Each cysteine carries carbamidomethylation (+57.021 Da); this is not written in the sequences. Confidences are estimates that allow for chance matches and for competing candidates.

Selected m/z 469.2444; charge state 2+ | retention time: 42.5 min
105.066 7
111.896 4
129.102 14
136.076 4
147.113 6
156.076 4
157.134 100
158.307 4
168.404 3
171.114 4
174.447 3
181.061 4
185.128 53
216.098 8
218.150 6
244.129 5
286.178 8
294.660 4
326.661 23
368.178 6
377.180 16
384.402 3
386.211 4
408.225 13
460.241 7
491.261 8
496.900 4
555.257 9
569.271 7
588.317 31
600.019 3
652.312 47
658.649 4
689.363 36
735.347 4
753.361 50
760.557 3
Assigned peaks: 147.113 y1 +K | 408.225 y4 +GGF | 555.257 y5 +M(+15.99) | 652.312 y6 +P | 326.661 y6++ | 753.361 y7 +T | 377.180 y7++ | 185.128 b2 +AI | 286.178 b3 +T | 129.102 y1-H2O | 491.261 y5-CH4SO | 588.317 y6-CH4SO | 294.660 y6-CH4SO++ | 689.363 y7-CH4SO | 735.347 y7-H2O | 368.178 y7-H2O++ | 569.271 b6-H2O | 157.134 a2 | 460.241 precursor-H2O++
Sequences that fit:
1) AITPM(+15.99)GGFK 98%
PTMs: oxidation on M5 | Elemental formula: C42H68N10O12S | Calculated mass: 936.4739 Da | Precursor error: +0.4 ppm | Precursor neutral mass: 936.474 Da | Stretches of unproven order: A1-I2, G6-F8

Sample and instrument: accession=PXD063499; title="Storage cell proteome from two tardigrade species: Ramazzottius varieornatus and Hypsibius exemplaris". The study's record names Ramazzottius varieornatus and Hypsibius exemplaris. Recorded for this sample: material: storage cells; treatment: starved 48 h. Digestion enzyme: trypsin. These are HCD spectra acquired on Orbitrap Exploris 480.